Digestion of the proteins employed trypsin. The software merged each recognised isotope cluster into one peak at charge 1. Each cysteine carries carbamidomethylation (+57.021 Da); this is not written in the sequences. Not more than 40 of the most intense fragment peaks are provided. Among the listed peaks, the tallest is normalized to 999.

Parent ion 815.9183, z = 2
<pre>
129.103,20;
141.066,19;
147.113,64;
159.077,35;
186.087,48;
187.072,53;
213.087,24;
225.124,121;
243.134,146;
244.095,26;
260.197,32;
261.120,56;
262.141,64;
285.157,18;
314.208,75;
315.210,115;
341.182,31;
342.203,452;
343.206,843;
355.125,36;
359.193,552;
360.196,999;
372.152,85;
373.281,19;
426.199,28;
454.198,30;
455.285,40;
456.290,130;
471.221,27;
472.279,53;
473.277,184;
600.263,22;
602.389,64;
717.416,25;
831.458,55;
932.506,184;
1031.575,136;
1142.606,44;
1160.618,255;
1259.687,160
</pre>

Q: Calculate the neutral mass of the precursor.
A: By the relation M = (m/z − 1.00728) × 2, M is 1629.822 Da.

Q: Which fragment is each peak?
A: y1+ (147.113), y2+ (260.197), y3+ (373.281), y6+ (602.389), y7+ (717.416), y8+ (831.458), y9+ (932.506), y10+ (1031.575), y11+ (1160.618), y12+ (1259.687), b2+ (187.072), b3+ (244.095), b4+ (372.152), b5+ (471.221), b6+ (600.263), y1-H2O+ (129.103), y11-H2O+ (1142.606), b4-NH3+ (355.125), b5-NH3+ (454.198), a2+ (159.077), int GQV (285.157)

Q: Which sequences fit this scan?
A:
  N[+0.9840]AGQVEVTNDGATILK	90%

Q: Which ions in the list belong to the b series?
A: b2, b3, b4, b5 and b6.

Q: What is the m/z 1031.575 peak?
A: The m/z 1031.575 peak is y10+, meaning the last 10 residues (VTNDGATILK), charge 1+.

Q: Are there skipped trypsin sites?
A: It has none.

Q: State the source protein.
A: T-complex protein 1 subunit beta (LOC113508363, A0A7E5X1U5, Trichoplusia ni), residues 56 to 71.